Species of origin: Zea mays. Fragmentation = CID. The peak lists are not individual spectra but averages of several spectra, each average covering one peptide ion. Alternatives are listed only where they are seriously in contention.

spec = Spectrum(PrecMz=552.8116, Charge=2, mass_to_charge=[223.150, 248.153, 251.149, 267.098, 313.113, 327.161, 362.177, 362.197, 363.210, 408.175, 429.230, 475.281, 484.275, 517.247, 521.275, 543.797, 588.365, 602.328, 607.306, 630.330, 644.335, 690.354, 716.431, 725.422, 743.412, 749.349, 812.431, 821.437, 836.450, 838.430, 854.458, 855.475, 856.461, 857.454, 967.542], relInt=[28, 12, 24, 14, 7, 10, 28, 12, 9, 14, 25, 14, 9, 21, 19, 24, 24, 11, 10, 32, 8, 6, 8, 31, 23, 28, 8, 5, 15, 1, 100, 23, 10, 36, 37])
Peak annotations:
* 248.153 = y2 +TK
* 362.197 = y3 +N
* 475.281 = y4 +L
* 588.365 = y5 +L
* 725.422 = y6 +H
* 363.210 = y6^2
* 854.458 = y7 +E
* 967.542 = y8 +L
* 484.275 = y8^2
* 251.149 = b2 +HL
* 517.247 = b4 +EH
* 630.330 = b5 +L
* 743.412 = b6 +L
* 857.454 = b7 +N
* 429.230 = b7^2
* 836.450 = y7-18
* 362.177 = b3-18
* 223.150 = a2
* 602.328 = a5
* 543.797 = precursor-18^2
* 855.475 = y7 M+1
Suggested sequence: HLEHLLNTK, confident
Chemical formula: C49H81N15O14; Theoretical neutral mass: 1103.6087 Da; Explained intensity: 78%; Bond coverage: 7 of 8